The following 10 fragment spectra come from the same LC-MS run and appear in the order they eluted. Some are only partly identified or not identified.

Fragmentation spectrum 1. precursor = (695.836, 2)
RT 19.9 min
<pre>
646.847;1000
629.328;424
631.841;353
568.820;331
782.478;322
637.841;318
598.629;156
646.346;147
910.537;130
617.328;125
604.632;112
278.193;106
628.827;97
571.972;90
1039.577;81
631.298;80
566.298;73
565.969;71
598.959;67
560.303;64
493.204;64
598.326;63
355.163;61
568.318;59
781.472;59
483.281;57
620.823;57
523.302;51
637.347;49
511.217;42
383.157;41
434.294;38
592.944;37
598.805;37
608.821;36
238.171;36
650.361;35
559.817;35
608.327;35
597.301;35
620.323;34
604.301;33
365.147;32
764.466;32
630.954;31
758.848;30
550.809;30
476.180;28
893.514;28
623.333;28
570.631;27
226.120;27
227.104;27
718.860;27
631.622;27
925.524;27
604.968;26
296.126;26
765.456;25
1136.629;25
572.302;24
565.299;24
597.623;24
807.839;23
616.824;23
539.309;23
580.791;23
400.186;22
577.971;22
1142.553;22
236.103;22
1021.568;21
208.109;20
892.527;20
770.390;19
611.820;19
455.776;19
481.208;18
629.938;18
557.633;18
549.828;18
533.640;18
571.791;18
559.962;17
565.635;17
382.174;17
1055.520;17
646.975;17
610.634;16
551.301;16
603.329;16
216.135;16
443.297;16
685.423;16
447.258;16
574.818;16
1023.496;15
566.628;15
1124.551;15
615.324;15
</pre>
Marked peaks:
238.171 y_2 +SK[+4.0251]
523.302 y_5 +PST
685.423 y_6 +R[+6.0201]
782.478 y_7 +P
910.537 y_8 +Q
455.776 y_8++
1039.577 y_9 +E
1136.629 y_10 +P
568.820 y_10++
764.466 y_7-H2O
765.456 y_7-NH3
892.527 y_8-H2O
893.514 y_8-NH3
447.258 y_8-NH3++
1021.568 y_9-H2O
559.817 y_10-H2O++
560.303 y_10-NH3++
603.329 y_11-H3PO4++
383.157 b_4-H3PO4
511.217 b_5-H3PO4
770.390 b_7-H3PO4
1055.520 b_10-H3PO4
1142.553 b_11-H3PO4
646.847 parent-H3PO4++
355.163 int(PEQ)
What it could be:
1. SS[+79.9663]PEQPR[+6.0201]PSTSK[+4.0251]	95%
2. S[+79.9663]SPEQPR[+6.0201]PSTSK[+4.0251]	5%
Too few site-determining ions to place the modification firmly.
Species: Homo sapiens
Observed mass: 1389.657 Da

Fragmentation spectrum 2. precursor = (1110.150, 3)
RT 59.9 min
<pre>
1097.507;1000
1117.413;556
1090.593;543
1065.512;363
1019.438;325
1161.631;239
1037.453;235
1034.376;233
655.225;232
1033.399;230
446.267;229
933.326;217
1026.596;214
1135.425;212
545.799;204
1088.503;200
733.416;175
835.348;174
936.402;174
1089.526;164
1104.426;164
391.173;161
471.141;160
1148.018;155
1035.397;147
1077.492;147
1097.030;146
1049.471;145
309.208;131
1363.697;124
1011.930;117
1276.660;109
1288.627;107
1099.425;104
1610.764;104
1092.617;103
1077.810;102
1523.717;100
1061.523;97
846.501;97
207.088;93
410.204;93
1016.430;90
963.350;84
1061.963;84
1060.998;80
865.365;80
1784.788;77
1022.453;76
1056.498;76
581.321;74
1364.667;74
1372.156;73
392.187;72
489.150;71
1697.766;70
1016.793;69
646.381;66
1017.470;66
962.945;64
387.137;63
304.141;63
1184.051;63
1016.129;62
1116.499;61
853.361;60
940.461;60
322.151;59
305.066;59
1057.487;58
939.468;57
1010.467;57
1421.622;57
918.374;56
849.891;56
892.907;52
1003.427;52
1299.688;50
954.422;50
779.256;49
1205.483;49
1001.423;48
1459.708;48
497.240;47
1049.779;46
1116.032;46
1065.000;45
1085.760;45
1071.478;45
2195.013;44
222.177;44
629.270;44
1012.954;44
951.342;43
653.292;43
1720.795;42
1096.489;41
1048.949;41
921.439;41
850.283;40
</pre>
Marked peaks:
222.177 y_2 +AK[+4.0251]
309.208 y_3 +S
446.267 y_4 +H
646.381 y_6 +TV
733.416 y_7 +S
846.501 y_8 +L
1090.593 y_10 +PM[+15.9949]
545.799 y_10++
1161.631 y_11 +A
581.321 y_11++
1276.660 y_12 +D
1363.697 y_13 +S
1523.717 y_14 +C[+57.0215]
1610.764 y_15 +S
1697.766 y_16 +S
1784.788 y_17 +S
892.907 y_17++
1097.507 y_21++
1148.018 y_22++ +T
1288.627 y_25++ +PIA
322.151 b_3 +SPH
489.150 b_4 +S[+79.9663]
963.350 b_8
1034.376 b_9 +A
1135.425 b_10 +T
1026.596 y_10-CH4SO
1299.688 y_13-CH4SO
1065.512 y_21-CH4SO++
1088.503 y_21-H2O++
1116.032 y_22-CH4SO++
304.141 b_3-H2O
391.173 b_4-H3PO4
471.141 b_4-H2O
655.225 b_6-H3PO4
865.365 b_8-H3PO4
936.402 b_9-H3PO4
1037.453 b_10-H3PO4
1117.413 b_10-H2O
1035.397 b_20-H3PO4++
1077.492 parent-H3PO4+++
305.066 int(HS[+79.9663])
410.204 int(PPSQ)
497.240 int(PPSQS)
What it could be:
1. SPHS[+79.9663]PS[+79.9663]PIATPPSQSSSC[+57.0215]SDAPM[+15.9949]LSTVHSAK[+4.0251]	95%
2. S[+79.9663]PHSPS[+79.9663]PIATPPSQSSSC[+57.0215]SDAPM[+15.9949]LSTVHSAK[+4.0251]	5%
Too few site-determining ions to place the modification firmly.
Species: Homo sapiens
Observed mass: 3327.428 Da

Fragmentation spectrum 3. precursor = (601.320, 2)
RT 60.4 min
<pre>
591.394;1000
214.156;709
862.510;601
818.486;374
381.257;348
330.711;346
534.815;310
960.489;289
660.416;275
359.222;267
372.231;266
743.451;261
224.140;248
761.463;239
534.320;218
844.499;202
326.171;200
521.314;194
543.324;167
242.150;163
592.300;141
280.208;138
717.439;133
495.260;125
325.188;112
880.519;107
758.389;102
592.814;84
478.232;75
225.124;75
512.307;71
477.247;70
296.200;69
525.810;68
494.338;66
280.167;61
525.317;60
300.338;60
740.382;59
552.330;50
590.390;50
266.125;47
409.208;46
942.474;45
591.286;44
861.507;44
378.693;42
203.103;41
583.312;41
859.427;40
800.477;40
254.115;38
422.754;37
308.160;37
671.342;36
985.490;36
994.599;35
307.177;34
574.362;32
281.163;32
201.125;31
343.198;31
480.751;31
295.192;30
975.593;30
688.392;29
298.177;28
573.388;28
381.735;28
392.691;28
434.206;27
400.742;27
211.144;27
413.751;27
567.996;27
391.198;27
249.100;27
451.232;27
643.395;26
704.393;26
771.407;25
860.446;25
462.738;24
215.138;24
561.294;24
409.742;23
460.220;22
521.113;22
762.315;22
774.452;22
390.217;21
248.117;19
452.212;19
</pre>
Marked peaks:
280.208 y_2 +VR[+6.0201]
381.257 y_3 +T
494.338 y_4 +I
591.394 y_5 +P
296.200 y_5++
758.389 y_6 +S[+79.9663]
859.427 y_7 +T
960.489 y_8 +T
480.751 y_8++
242.150 b_2 +QI
343.198 b_3 +T
573.388 y_5-H2O
574.362 y_5-NH3
660.416 y_6-H3PO4
740.382 y_6-H2O
330.711 y_6-H3PO4++
761.463 y_7-H3PO4
862.510 y_8-H3PO4
942.474 y_8-H2O
975.593 y_9-H3PO4
224.140 b_2-H2O
225.124 b_2-NH3
325.188 b_3-H2O
326.171 b_3-NH3
214.156 a_2
552.330 parent-H3PO4++
592.814 parent-NH3++
201.125 int(TV)
203.103 int(TT)
211.144 int(PI)
215.138 int(IT)
What it could be:
1. QITTS[+79.9663]PITVR[+6.0201]	99%
Species: Homo sapiens
Observed mass: 1200.625 Da

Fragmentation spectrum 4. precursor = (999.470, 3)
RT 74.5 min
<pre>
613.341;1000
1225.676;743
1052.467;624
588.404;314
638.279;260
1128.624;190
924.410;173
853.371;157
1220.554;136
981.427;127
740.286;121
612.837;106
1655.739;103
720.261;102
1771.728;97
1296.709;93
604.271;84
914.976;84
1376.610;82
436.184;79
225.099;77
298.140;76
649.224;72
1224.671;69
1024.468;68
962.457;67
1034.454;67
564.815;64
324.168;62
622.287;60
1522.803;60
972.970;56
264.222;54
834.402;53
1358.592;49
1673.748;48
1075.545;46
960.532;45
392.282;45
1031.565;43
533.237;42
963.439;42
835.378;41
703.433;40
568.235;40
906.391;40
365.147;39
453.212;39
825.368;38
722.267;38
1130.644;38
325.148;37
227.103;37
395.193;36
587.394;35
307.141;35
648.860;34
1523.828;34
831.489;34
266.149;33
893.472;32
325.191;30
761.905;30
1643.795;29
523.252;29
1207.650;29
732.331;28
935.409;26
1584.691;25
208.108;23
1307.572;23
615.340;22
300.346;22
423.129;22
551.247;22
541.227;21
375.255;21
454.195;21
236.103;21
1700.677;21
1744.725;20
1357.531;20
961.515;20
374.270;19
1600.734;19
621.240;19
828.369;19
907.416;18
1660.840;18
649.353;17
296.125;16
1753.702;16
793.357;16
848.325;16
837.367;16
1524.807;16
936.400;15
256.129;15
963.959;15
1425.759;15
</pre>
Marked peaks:
264.222 y_2 +LK[+4.0251]
392.282 y_3 +Q
588.404 y_5 +PV
703.433 y_6 +D
831.489 y_7 +Q
960.532 y_8 +E
1031.565 y_9 +A
1128.624 y_10 +P
564.815 y_10++
1225.676 y_11 +P
613.341 y_11++
1296.709 y_12 +A
648.860 y_12++
1425.759 y_13 +E
1522.803 y_14 +P
761.905 y_14++
972.970 y_18++
225.099 b_2 +SH
324.168 b_3 +V
453.212 b_4 +E
568.235 b_5 +D
740.286 b_7 +GD
853.371 b_8 +I
924.410 b_9 +A
981.427 b_10 +G
1052.467 b_11 +A
1220.554 b_13 +PA
1700.677 b_17
1771.728 b_18 +A
374.270 y_3-H2O
375.255 y_3-NH3
963.959 y_18-H2O++
906.391 b_9-H2O
1034.454 b_11-H2O
1376.610 b_15-H3PO4
1673.748 b_18-H3PO4
1753.702 b_18-H2O
837.367 b_18-H3PO4++
1024.468 a_11
227.103 int(PE)
256.129 int(PAS)
266.149 int(APP)
298.140 int(PEA)
395.193 int(PEAP)
423.129 int(PASS[+79.9663])
523.252 int(PPAEQ)
541.227 int(PAEQD)
638.279 int(PPAEQD)
649.224 int(PASS[+79.9663]PE)
What it could be:
1. SHVEDGDIAGAPASS[+79.9663]PEAPPAEQDPVQLK[+4.0251]	90%
2. SHVEDGDIAGAPAS[+79.9663]SPEAPPAEQDPVQLK[+4.0251]	10%
Too few site-determining ions to place the modification firmly.
Species: Homo sapiens
Observed mass: 2995.388 Da

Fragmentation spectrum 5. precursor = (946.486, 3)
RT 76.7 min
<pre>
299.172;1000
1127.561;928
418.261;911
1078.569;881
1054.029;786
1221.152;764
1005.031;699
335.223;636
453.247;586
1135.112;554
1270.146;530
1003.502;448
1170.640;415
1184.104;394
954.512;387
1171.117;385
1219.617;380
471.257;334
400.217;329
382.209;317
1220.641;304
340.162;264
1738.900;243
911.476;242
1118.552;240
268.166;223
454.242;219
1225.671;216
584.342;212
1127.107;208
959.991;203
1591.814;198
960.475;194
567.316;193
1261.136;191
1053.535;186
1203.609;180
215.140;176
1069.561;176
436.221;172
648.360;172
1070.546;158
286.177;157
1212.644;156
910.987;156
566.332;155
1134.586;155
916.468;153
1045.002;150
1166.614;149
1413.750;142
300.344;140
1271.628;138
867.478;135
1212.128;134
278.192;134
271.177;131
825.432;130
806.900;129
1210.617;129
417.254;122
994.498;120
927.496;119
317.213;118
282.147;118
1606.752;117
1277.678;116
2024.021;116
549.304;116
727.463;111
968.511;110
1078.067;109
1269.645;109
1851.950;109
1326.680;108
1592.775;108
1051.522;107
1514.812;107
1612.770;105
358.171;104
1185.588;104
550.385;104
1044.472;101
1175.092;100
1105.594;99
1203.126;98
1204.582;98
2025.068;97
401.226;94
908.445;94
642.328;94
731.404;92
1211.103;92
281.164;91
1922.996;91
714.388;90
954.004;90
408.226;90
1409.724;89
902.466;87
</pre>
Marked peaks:
335.223 y_3 +PSK[+4.0251]
648.360 y_5 +K[+4.0251]T[+79.9663]
1203.609 y_10
1612.770 y_14
806.900 y_14++
916.468 y_16++ +GR[+6.0201]
959.991 y_17++ +S
1003.502 y_18++ +S
1054.029 y_19++ +T
1127.561 y_20++ +F
1184.104 y_21++ +L
1219.617 y_22++ +A
1270.146 y_23++ +T
1326.680 y_24++ +L
299.172 b_3 +NAL
400.217 b_4 +T
471.257 b_5 +A
584.342 b_6 +L
731.404 b_7 +F
1225.671 b_12
317.213 y_3-H2O
418.261 y_4-H3PO4
550.385 y_5-H3PO4
1105.594 y_10-H3PO4
1185.588 y_10-H2O
1514.812 y_14-H3PO4
867.478 y_16-H3PO4++
910.987 y_17-H3PO4++
954.512 y_18-H3PO4++
994.498 y_18-H2O++
1005.031 y_19-H3PO4++
1045.002 y_19-H2O++
1078.569 y_20-H3PO4++
1118.552 y_20-H2O++
1135.112 y_21-H3PO4++
1175.092 y_21-H2O++
1170.640 y_22-H3PO4++
1210.617 y_22-H2O++
1211.103 y_22-NH3++
1221.152 y_23-H3PO4++
1261.136 y_23-H2O++
1277.678 y_24-H3PO4++
281.164 b_3-H2O
282.147 b_3-NH3
382.209 b_4-H2O
453.247 b_5-H2O
566.332 b_6-H2O
567.316 b_6-NH3
714.388 b_7-NH3
902.466 b_9-NH3
1203.126 b_23-H3PO4++
271.177 a_3
215.140 int(LT)
268.166 int(ALT-H2O)
286.177 int(ALT)
340.162 int(QPN)
What it could be:
1. NALTALFTSSGR[+6.0201]PPSQPNTQDK[+4.0251]T[+79.9663]PSK[+4.0251]	95%
2. NALTALFTSSGR[+6.0201]PPSQPNTQDK[+4.0251]TPS[+79.9663]K[+4.0251]	5%
Too few site-determining ions to place the modification firmly.
Species: Homo sapiens
Observed mass: 2836.436 Da

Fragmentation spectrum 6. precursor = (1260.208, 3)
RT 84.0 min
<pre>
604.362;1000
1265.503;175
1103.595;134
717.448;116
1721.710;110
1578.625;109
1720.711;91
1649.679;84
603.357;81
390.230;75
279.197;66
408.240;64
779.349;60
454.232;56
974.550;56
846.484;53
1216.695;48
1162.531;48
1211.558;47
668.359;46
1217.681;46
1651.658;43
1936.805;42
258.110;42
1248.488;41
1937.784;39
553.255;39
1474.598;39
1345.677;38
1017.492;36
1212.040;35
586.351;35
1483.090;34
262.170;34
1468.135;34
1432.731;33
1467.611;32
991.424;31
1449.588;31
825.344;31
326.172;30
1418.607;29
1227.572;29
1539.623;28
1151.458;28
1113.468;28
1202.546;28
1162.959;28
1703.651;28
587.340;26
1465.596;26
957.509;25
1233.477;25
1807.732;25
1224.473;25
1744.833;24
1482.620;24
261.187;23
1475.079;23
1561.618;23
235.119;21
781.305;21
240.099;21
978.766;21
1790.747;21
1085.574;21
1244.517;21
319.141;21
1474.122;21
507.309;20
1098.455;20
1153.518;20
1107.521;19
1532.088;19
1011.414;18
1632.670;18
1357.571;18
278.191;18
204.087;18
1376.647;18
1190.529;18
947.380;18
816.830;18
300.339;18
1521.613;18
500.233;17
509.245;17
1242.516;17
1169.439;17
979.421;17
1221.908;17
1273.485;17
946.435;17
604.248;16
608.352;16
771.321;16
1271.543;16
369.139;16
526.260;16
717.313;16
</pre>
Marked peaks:
279.197 y_2 +QK[+4.0251]
408.240 y_3 +E
507.309 y_4 +V
604.362 y_5 +P
717.448 y_6 +I
846.484 y_7 +E
974.550 y_8 +Q
1103.595 y_9 +E
1216.695 y_10 +I
1432.731 y_12 +SE
319.141 b_3 +NGF
553.255 b_5 +PH
779.349 b_7 +PE
991.424 b_9 +PD
1151.458 b_10 +C[+57.0215]
1265.503 b_11 +N
1449.588 b_13 +PS
1578.625 b_14 +E
1649.679 b_15 +A
825.344 b_15++
1720.711 b_16 +A
1807.732 b_17 +S
1936.805 b_18 +E
261.187 y_2-H2O
262.170 y_2-NH3
390.230 y_3-H2O
586.351 y_5-H2O
587.340 y_5-NH3
957.509 y_8-NH3
1085.574 y_9-H2O
1744.833 y_15-H3PO4
1721.710 y_30-H2O++
1248.488 b_11-NH3
1561.618 b_14-NH3
781.305 b_14-NH3++
1632.670 b_15-NH3
816.830 b_15-NH3++
1703.651 b_16-NH3
1482.620 b_27-H3PO4++
235.119 int(PH)
240.099 int(EQ-H2O)
258.110 int(EQ)
326.172 int(PVE)
454.232 int(PVEQ)
500.233 int(EIEQ)
What it could be:
1. NGFPHPEPDC[+57.0215]NPSEAASEES[+79.9663]NSEIEQEIPVEQK[+4.0251]	65%
2. NGFPHPEPDC[+57.0215]NPSEAASEESNS[+79.9663]EIEQEIPVEQK[+4.0251]	25%
3. NGFPHPEPDC[+57.0215]NPSEAAS[+79.9663]EESNSEIEQEIPVEQK[+4.0251]	5%
Too few site-determining ions to place the modification firmly.
Species: Homo sapiens
Observed mass: 3777.602 Da

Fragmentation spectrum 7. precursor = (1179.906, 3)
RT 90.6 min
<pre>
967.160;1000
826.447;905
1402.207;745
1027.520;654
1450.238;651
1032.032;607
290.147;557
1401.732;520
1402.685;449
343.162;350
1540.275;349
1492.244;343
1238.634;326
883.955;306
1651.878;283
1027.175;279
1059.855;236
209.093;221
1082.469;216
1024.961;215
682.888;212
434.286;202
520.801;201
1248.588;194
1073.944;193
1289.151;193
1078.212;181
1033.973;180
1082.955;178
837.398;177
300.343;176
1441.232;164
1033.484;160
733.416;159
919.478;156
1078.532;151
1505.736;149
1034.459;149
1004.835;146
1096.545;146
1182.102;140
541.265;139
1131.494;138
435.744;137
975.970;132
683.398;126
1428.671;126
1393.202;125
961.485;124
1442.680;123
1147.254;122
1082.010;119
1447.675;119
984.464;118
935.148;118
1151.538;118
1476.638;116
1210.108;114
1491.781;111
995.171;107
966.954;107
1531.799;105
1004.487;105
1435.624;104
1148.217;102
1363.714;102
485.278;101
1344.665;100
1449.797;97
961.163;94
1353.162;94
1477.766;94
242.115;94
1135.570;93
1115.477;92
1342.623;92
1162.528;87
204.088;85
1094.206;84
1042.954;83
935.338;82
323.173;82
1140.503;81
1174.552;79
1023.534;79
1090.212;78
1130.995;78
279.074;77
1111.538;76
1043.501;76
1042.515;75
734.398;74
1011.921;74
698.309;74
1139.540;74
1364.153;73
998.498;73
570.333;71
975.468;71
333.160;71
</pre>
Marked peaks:
290.147 y_2 +DR
435.744 y_7++
485.278 y_8++ +V
520.801 y_9++ +A
570.333 y_10++ +V
682.888 y_12++ +PQ
733.416 y_13++ +T
1651.878 y_15 +GE
826.447 y_15++
883.955 y_16++ +N[+0.9840]
919.478 y_17++ +A
1032.032 y_19++ +PQ
1096.545 y_20++ +E
1210.108 y_23++ +GGL
1238.634 y_24++ +G
1289.151 y_25++ +T
1353.162 y_26++ +Q
1450.238 y_28++ +PP
1023.534 y_19-NH3++
1344.665 y_26-NH3++
1393.202 y_27-NH3++
1441.232 y_28-H2O++
1540.275 y_30-H3PO4++
242.115 b_3-H2O
343.162 b_4-H2O
541.265 b_6-H3PO4
1078.532 b_12-H3PO4
1147.254 parent-H3PO4+++
323.173 int(PPQ)
What it could be:
1. TASTPT[+79.9663]PPQTGGGLEPQAN[+0.9840]GETPQVAVIVRPDDR	90%
Species: Homo sapiens
Observed mass: 3536.696 Da

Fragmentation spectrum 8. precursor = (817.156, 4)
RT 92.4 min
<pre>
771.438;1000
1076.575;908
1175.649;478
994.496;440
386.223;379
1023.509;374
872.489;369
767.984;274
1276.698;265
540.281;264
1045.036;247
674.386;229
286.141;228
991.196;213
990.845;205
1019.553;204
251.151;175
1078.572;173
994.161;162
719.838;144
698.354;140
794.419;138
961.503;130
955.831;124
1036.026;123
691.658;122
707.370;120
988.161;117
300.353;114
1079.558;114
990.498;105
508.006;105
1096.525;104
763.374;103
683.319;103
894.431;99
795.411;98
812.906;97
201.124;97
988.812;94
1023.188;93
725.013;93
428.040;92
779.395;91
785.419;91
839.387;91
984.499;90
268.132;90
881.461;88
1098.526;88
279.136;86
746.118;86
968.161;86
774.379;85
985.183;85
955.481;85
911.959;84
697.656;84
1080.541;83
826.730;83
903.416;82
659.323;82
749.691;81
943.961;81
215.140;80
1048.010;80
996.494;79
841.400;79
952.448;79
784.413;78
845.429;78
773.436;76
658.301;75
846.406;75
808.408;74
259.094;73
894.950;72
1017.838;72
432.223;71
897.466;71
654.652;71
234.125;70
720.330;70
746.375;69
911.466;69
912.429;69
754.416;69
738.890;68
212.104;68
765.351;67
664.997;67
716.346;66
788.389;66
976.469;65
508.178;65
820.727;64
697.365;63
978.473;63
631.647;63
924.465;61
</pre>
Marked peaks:
674.386 y_6
771.438 y_7 +P
386.223 y_7++
872.489 y_8 +T
1019.553 y_9 +F
1076.575 y_10 +G
1175.649 y_11 +V
1276.698 y_12 +T
707.370 y_13++ +H
911.466 y_17++
1045.036 y_20++ +PGL
994.161 y_28+++
1023.188 y_29+++ +S
286.141 b_3 +TPS
697.656 b_20+++
749.691 b_22+++ +VG
754.416 y_7-NH3
1036.026 y_20-H2O++
268.132 b_3-H2O
1079.558 b_11-H3PO4
540.281 b_11-H3PO4++
839.387 b_16-NH3++
812.906 parent-NH3++++
201.124 int(LS)
215.140 int(LT)
994.496 y_28+++ isotope
What it could be:
1. TPSPSSSRPIS[+79.9663]PGLSYASHTVGFTPPTSLTR	40%
2. TPSPSS[+79.9663]SRPISPGLSYASHTVGFTPPTSLTR	15%
3. TPSPSSS[+79.9663]RPISPGLSYASHTVGFTPPTSLTR	15%
4. TPSPS[+79.9663]SSRPISPGLSYASHTVGFTPPTSLTR	10%
Too few site-determining ions to place the modification firmly.
Observed mass: 3264.595 Da

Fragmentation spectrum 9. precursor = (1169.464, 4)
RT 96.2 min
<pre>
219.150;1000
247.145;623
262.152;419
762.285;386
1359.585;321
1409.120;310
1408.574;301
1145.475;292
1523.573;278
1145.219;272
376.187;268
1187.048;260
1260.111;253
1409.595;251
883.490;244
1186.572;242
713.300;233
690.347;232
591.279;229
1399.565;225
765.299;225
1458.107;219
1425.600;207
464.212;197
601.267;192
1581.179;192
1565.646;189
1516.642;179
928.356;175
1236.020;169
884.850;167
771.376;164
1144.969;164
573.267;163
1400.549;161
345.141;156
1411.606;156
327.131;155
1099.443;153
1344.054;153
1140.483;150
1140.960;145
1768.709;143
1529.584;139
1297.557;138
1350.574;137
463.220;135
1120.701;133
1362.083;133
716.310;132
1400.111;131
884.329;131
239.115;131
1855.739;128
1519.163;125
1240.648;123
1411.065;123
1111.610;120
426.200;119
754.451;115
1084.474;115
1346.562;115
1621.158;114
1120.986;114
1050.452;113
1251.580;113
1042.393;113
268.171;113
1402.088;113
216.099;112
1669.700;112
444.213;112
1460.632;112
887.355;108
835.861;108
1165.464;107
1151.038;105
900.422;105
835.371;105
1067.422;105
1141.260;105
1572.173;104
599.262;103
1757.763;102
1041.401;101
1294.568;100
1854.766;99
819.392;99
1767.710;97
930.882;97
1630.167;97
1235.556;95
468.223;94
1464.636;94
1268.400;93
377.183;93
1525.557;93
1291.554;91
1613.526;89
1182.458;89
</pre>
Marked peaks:
754.451 y_6
883.490 y_7 +E
1111.610 y_9 +DI
1240.648 y_10 +E
1235.556 y_20++
239.115 b_2 +HT
468.223 b_4 +TQ
599.262 b_5 +M
1268.400 b_10
1613.526 b_13 +DDD
1151.038 y_19-H3PO4++
1186.572 y_20-H3PO4++
1260.111 y_21-H3PO4++
1041.401 b_9-H3PO4
1144.969 parent-H3PO4++++
1145.219 parent-H3PO4++++ isotope
1145.475 parent-H3PO4++++ 2nd isotope
What it could be:
1. HTTQMS[+79.9663]DEEEDDDGC[+57.0215]DLFADS[+79.9663]EK[+4.0251]EEEDIEDIEENTR[+6.0201]PK[+4.0251]	90%
Observed mass: 4673.827 Da

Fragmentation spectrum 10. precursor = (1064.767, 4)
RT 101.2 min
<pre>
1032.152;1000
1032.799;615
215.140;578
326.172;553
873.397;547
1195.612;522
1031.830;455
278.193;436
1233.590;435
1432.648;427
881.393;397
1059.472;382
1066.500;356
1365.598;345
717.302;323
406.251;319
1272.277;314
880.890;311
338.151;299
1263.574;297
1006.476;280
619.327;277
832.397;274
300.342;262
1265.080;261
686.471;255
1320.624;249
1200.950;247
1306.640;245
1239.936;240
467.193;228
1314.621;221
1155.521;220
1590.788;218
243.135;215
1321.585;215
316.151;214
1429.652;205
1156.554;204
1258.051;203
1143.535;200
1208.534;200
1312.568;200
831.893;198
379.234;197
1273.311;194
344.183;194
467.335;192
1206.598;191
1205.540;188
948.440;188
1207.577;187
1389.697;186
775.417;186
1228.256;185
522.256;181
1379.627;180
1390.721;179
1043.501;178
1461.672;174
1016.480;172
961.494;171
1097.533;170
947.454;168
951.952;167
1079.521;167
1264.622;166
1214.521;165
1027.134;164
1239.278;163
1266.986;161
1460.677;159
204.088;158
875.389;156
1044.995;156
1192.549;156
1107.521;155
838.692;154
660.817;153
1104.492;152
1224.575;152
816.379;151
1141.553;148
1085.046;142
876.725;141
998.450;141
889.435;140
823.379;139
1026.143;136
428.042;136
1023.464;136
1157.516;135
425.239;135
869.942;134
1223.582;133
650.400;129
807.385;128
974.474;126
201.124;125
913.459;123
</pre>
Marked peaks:
406.251 y_3 +PQR[+6.0201]
717.302 y_6 +GSS[+79.9663]
816.379 y_7 +V
873.397 y_8 +G
1059.472 y_9 +W
823.379 y_14++
880.890 y_15++ +D
1155.521 y_20++
1233.590 y_33+++
243.135 b_2 +EL
344.183 b_3 +T
619.327 y_6-H3PO4
775.417 y_8-H3PO4
961.494 y_9-H3PO4
831.893 y_15-H3PO4++
326.172 b_3-H2O
425.239 b_4-H2O
1590.788 b_29-NH3++
215.140 a_2
316.151 int(TVD)
832.397 y_15-H3PO4++ isotope
881.393 y_15++ isotope
What it could be:
1. ELTVDPTAAGDVR[+6.0201]PIMHHPPNQIDDLETQWGVGSS[+79.9663]PQR[+6.0201]	70%
2. ELTVDPTAAGDVR[+6.0201]PIMHHPPNQIDDLETQWGVGS[+79.9663]SPQR[+6.0201]	15%
Too few site-determining ions to place the modification firmly.
Species: Homo sapiens
Observed mass: 4255.039 Da

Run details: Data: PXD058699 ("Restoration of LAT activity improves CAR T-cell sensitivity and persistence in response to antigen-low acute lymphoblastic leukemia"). Sample: Homo sapiens. The sample was digested using trypsin. Spectra were acquired by HCD fragmentation; the instrument was Q Exactive HF-X.